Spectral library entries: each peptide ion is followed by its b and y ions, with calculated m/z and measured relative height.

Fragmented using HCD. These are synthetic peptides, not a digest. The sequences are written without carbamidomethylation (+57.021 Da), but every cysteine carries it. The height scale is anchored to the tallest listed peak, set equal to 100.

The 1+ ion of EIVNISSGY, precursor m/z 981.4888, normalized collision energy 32
243.134 100.0% = b2
456.245 95.0% = b4
342.202 51.0% = b3
569.329 32.0% = b5
239.103 24.0% = y2
413.167 17.0% = y4
326.135 13.0% = y3
182.081 11.0% = y1
526.251 7.0% = y5
640.294 2.0% = y6
656.361 2.0% = b6
743.393 1.0% = b7

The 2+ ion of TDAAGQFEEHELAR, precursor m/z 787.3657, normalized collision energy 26
679.328 100.0% = y12^2
1030.495 77.0% = y8
1215.575 65.0% = y10
608.291 57.0% = y10^2
288.119 54.0% = b3
643.810 54.0% = y11^2
883.427 42.0% = y7
625.342 37.0% = y5
754.384 28.0% = y6
217.082 26.0% = b2
359.156 19.0% = b4
1286.612 19.0% = y11
359.240 14.0% = y3
1158.554 14.0% = y9
175.119 12.0% = y1
416.178 12.0% = b5
1328.575 12.0% = b12
736.842 11.0% = y13^2
488.283 10.0% = y4
544.236 10.0% = b6
246.156 9.0% = y2
691.305 8.0% = b7

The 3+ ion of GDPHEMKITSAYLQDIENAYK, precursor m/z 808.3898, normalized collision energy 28
980.468 100.0% = y8
852.410 86.7% = y7
1093.552 60.0% = y9
665.808 40.0% = b12^2
737.383 36.0% = y6
624.299 34.7% = y5
722.350 32.0% = b13^2
1256.616 29.3% = y10
584.277 24.0% = b11^2
495.256 21.3% = y4
310.176 17.3% = y2
843.893 16.0% = b15^2
1009.477 14.7% = b9
758.370 13.3% = y13^2
786.380 13.3% = b14^2
147.113 12.0% = y1
908.429 12.0% = b8
667.250 10.7% = b6
490.738 9.3% = y8^2
536.210 9.3% = b5
1009.001 9.3% = y17^2
381.213 8.0% = y3
407.167 8.0% = b4
547.280 8.0% = y9^2
1057.497 8.0% = b19^2
1167.546 8.0% = b11
1330.610 8.0% = b12
505.242 6.7% = b9^2
707.846 6.7% = y12^2
795.345 6.7% = b7
1077.530 6.7% = y18^2
1327.653 6.7% = y11
548.758 5.3% = b10^2
628.812 5.3% = y10^2
1414.685 5.3% = y12
454.718 4.0% = b8^2
814.912 4.0% = y14^2
878.959 4.0% = y15^2
900.435 4.0% = b16^2
1443.694 4.0% = b13
964.957 2.7% = b17^2
1096.509 2.7% = b10
1021.978 1.3% = b18^2
1126.057 1.3% = y19^2

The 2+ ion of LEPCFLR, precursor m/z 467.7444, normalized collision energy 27
346.681 100.0% = y5^2
692.355 75.0% = y5
243.134 20.0% = b2
595.302 9.0% = y4
435.271 6.0% = y3
175.119 2.0% = y1
288.203 2.0% = y2
821.397 2.0% = y6

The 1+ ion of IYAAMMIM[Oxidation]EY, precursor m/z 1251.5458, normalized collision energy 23
681.310 100.0% = b6
1070.472 100.0% = b9
794.394 93.0% = b7
941.429 64.0% = b8
702.284 38.0% = y5
833.324 26.0% = y6
571.243 25.0% = y4
550.269 22.0% = b5
458.159 20.0% = y3
904.361 19.0% = y7
975.398 19.0% = y8
419.229 6.0% = b4
348.192 2.0% = b3
1138.462 2.0% = y9

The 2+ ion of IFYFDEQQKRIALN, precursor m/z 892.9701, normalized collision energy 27
762.894 100.0% = y12^2
261.160 74.0% = b2
826.943 70.0% = b13^2
770.401 63.0% = b12^2
836.428 57.0% = y13^2
424.223 37.0% = b3
681.362 36.0% = y11^2
586.367 31.0% = y5
1099.622 29.0% = y9
1214.649 29.0% = y10
734.883 23.0% = b11^2
1361.717 23.0% = y11
842.521 20.0% = y7
686.318 19.0% = b5
678.341 18.0% = b10^2
714.462 18.0% = y6
1524.781 17.0% = y12
607.828 14.0% = y10^2
970.579 12.0% = y8
550.315 10.0% = y9^2
133.061 8.0% = y1
1071.478 8.0% = b8
1355.674 8.0% = b10
246.145 7.0% = y2
571.292 6.0% = b4

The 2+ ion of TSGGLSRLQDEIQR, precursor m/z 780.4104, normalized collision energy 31
545.304 100.0% = y4
1015.517 79.0% = b10
175.119 30.0% = y1
416.262 20.0% = y3
1144.559 15.0% = b11
901.474 14.0% = y7
1385.702 14.0% = b13
1257.643 11.0% = b12
660.331 7.0% = y5
788.390 7.0% = y6
189.087 5.0% = b2
303.178 5.0% = y2
659.347 5.0% = b7
686.371 5.0% = y12^2
900.490 5.0% = b9
572.807 3.0% = y9^2
303.130 2.0% = b4
693.355 2.0% = b13^2
729.887 2.0% = y13^2

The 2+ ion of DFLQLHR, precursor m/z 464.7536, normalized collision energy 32
553.320 100.0% = y4
666.405 87.9% = y5
263.103 65.1% = b2
425.262 62.1% = y3
175.119 40.9% = y1
312.178 30.3% = y2
333.706 21.2% = y5^2
376.187 12.1% = b3
407.240 9.1% = y6^2
277.164 3.0% = y4^2
504.245 3.0% = b4